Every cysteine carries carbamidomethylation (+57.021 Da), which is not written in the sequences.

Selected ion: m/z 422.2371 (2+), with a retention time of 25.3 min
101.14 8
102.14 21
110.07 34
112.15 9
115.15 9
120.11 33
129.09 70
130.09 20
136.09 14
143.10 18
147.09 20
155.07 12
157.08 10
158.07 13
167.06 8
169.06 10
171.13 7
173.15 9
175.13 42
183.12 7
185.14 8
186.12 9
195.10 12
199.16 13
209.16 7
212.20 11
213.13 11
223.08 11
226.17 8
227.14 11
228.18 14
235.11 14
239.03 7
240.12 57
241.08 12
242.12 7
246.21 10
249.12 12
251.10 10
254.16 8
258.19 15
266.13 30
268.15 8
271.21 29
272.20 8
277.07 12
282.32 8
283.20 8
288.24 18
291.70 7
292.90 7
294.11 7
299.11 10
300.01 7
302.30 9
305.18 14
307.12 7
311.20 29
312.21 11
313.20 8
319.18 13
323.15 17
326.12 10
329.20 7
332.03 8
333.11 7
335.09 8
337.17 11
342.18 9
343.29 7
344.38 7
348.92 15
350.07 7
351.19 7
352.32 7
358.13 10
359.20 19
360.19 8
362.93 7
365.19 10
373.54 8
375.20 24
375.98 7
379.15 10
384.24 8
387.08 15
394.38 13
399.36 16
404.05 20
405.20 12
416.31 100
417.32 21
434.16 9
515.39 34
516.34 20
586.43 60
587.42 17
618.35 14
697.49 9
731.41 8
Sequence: EQAVGAIR
Conf.: secure
Other candidates: none found
Mods: none
Mass error: -1.6 ppm
Explained intensity: 31%
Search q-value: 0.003
Protein match: UPF0488 protein C8orf33 homolog (Q3U6N9)
Location: 129-136
Order not shown by the fragments: E1-Q2
Peaks accounted for: 102.14 a(1) | 175.13 y(1) | 240.12 b(2)-H2O | 258.19 b(2) | 271.21 y(2)-NH3 | 288.24 y(2) | 311.20 b(3)-H2O | 329.20 b(3) | 359.20 y(3) | 416.31 y(4) | 417.32 y(4) M+1 | 515.39 y(5) | 586.43 y(6) | 587.42 y(6) M+1

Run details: Sampled organism(s): Mus musculus. Cleaved with trypsin. Fragment m/z values are accurate only to about 0.5.